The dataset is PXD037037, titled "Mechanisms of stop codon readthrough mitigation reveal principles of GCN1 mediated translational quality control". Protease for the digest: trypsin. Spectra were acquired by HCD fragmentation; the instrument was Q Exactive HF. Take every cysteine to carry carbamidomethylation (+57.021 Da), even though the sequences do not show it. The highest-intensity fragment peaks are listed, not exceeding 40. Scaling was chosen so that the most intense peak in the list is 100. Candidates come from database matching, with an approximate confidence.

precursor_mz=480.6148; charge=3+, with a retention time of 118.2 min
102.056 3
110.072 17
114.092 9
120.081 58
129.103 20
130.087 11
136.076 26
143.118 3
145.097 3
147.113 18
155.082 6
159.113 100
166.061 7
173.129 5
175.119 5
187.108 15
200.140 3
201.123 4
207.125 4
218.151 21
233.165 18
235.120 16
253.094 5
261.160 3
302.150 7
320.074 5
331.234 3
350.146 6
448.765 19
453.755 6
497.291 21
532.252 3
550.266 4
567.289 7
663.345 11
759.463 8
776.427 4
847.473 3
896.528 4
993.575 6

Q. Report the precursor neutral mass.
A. 1438.823 Da; that is (m/z − 1.00728) times 3.

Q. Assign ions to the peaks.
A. y1 (147.113); y2 (218.151); y3 (331.234); y7 (759.463); y8 (896.528); y8^2+ (448.765); y9 (993.575); y9^2+ (497.291); b2 (187.108); y1-H2O (129.103); y1-NH3 (130.087); y2-H2O (200.140); y2-NH3 (201.123); a2 (159.113); internal-PH-CO (207.125); internal-FL-CO (233.165); internal-PH (235.120); internal-HD (253.094); internal-FL (261.160); internal-PHD (350.146); internal-PHDSI (550.266); internal-PHDSIL (663.345); H immonium (110.072); F immonium (120.081)

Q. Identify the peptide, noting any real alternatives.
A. SVFLPHDSILIAK (prob. 0.99)